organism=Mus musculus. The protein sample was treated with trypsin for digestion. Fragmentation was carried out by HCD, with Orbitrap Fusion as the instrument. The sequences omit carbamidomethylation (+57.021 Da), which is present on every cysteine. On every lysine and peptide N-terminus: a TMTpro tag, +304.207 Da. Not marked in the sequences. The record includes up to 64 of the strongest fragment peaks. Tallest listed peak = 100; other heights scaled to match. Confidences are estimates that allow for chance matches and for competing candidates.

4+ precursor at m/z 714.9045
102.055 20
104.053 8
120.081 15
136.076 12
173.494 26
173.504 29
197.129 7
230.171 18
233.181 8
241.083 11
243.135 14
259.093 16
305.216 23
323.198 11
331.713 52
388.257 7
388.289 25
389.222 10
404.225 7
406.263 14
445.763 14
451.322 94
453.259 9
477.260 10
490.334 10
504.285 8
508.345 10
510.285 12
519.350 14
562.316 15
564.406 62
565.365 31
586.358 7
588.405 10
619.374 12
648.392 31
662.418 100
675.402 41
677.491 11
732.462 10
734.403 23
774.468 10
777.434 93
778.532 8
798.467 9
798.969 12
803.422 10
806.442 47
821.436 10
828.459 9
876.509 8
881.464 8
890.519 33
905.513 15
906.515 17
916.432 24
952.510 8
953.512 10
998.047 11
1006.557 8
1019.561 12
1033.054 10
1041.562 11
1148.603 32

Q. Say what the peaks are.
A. 451.32 -> y1 +K, 565.37 -> y2 +N, 662.42 -> y3 +P, 331.71 -> y3²⁺, 388.26 -> y4²⁺ +L, 798.47 -> y9²⁺, 406.26 -> b1 +T, 519.35 -> b2 +L, 648.39 -> b3 +E, 777.43 -> b4 +E, 890.52 -> b5 +L, 1019.56 -> b6 +E, 1148.60 -> b7 +E, 998.05 -> b12²⁺, 1041.56 -> b13²⁺ +S, 323.20 -> y3-NH3²⁺, 1033.05 -> b13-NH3²⁺, 241.08 -> int(EE-H2O), 243.14 -> int(LE), 259.09 -> int(EE), 490.33 -> int(GK), 619.37 -> int(GKE), 732.46 -> int(ELGK), 734.40 -> int(GKED), 102.06 -> immonium E, 305.22 -> tag ion, 798.97 -> y9²⁺+i

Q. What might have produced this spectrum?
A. TLEELEELGKEDSLPNK 99%

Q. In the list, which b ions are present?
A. b1, b2, b3, b4, b5, b6, b7, b12 and b13.

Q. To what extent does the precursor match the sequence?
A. The deviation from the calculated m/z of 714.9060 is -2.1 ppm.

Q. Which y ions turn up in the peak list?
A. y1, y2, y3, y4 and y9.

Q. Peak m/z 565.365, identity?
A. Peak at m/z 565.365, assigned y2: the last 2 residues (NK), charge 1+.